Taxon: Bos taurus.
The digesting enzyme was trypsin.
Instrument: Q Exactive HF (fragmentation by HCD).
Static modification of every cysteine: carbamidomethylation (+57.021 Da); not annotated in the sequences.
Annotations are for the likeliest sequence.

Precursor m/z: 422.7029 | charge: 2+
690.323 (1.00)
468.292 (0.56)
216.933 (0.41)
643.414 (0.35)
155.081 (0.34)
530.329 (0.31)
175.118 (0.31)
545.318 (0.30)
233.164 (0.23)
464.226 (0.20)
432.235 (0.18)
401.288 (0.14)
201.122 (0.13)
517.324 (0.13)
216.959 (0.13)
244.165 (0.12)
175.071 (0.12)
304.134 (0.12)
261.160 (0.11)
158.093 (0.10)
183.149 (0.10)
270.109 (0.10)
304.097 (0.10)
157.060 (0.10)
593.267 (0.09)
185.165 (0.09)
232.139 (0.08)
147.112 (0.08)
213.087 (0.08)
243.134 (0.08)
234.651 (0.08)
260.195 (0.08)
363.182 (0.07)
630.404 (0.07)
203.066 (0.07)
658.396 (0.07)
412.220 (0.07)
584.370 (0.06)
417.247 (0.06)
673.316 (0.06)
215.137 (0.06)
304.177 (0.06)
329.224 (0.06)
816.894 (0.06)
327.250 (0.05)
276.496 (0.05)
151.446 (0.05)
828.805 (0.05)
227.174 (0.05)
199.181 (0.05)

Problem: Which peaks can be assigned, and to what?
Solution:
mz,ion
155.081,b2
158.093,y1-17
175.118,y1
232.139,y2
363.182,y3
464.226,y4
593.267,y5
690.323,y6

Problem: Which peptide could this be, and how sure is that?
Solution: GPPETMGR
Probability: 99%
Competing matches: n/a

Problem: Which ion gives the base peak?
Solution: The peak at m/z 690.323 is assigned to y6, which represents the last 6 residues (PETMGR), charge 1+.

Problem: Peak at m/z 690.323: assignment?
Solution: m/z 690.323 represents y6, namely the last 6 residues (PETMGR), charge 1+.

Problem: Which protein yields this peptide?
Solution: Rab GDP dissociation inhibitor alpha (GDI1, P21856), residues 61 to 68.